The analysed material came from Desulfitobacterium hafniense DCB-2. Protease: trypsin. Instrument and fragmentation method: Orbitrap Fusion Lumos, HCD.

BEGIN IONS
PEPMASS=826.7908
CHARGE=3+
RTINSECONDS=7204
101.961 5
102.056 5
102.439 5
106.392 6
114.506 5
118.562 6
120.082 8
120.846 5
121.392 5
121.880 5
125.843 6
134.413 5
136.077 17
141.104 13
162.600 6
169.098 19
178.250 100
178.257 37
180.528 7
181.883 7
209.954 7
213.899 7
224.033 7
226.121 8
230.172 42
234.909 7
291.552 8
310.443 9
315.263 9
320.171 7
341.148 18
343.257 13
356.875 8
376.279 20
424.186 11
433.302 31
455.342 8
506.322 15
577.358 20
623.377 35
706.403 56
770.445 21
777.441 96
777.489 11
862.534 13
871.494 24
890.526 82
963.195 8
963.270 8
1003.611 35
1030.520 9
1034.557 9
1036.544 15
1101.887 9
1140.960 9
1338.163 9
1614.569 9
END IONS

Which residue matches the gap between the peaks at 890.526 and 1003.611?
Difference 113.085, in line with leucine or isoleucine (L/I) (residue mass 113.084).

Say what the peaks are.
mz,ion
102.056,immonium E
120.082,immonium F
136.077,immonium Y
141.104,PA-CO internal
169.098,PA internal
226.121,PAG internal
230.172,tag ion
315.263,a(1)
341.148,PAGD internal
343.257,b(1)
376.279,y(1)
433.302,y(2)
506.322,b(2)
577.358,b(3)
623.377,y(3)
706.403,b(4)
770.445,y(4)
777.441,b(5)
862.534,a(6)
871.494,y(5)
890.526,b(6)
1003.611,b(7)
1034.557,y(6)

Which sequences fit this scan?
[TMT6plex]-LYAEAILPAGDTYTFW[Trp->Kynurenin]GK[TMT6plex] - very likely, 90%

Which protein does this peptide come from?
Meso-diaminopimelate D-dehydrogenase (Dhaf_0187, B8FZH2), residues 134 to 151.

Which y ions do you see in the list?
y1, y2, y3, y4, y5 and y6.

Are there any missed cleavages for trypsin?
Missed cleavages: none.

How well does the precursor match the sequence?
Calc. m/z 826.7822, error +10.4 ppm.